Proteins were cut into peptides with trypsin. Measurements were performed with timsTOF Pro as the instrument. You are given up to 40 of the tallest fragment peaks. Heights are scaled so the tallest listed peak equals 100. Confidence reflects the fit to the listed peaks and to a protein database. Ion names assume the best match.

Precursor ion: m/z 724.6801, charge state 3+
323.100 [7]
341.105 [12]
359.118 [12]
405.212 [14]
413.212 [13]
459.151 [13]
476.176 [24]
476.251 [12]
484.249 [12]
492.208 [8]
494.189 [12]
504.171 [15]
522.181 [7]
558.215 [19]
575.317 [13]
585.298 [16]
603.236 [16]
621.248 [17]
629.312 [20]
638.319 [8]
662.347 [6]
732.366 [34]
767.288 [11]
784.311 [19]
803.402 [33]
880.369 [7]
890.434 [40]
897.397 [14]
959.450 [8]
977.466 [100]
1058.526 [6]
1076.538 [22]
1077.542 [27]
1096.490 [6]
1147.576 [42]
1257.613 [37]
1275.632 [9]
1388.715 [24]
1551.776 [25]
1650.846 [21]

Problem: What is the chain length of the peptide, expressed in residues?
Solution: 19 residues.

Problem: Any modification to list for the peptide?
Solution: No modification to report.

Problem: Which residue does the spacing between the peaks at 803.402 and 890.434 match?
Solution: A residue mass of 87.032, that of serine (S), matches the observed gap of 87.032.

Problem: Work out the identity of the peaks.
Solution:
413.212	y3
484.249	y4
585.298	y5
732.366	y6
803.402	y7
890.434	y8
977.466	y9
1076.538	y10
1147.576	y11
1275.632	y12
638.319	y12++
1388.715	y13
1551.776	y14
1650.846	y15
359.118	b3
522.181	b4
621.248	b5
784.311	b6
897.397	b7
1096.490	b9
959.450	y9-H2O
1058.526	y10-H2O
1257.613	y12-H2O
629.312	y12-H2O++
341.105	b3-H2O
504.171	b4-H2O
603.236	b5-H2O
767.288	b6-NH3
880.369	b7-NH3
494.189	a4
405.212	internal YLQ
476.251	internal YLQA
492.208	internal DNYV
1077.542	y10 isotope

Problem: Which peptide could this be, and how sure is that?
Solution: EDNYVYLQAVSSAFTAHEK
Confidence: almost certain
Runners-up: none found

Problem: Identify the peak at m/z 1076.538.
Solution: The peak at m/z 1076.538 is y10: the last 10 residues (VSSAFTAHEK), charge 1+.

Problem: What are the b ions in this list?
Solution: b3, b4, b5, b6, b7 and b9.

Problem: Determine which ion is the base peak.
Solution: The annotation at m/z 977.466 is y9, which stands for the last 9 residues (SSAFTAHEK), charge 1+.

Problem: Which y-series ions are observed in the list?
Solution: y3, y4, y5, y6, y7, y8, y9, y10, y11, y12, y13, y14 and y15.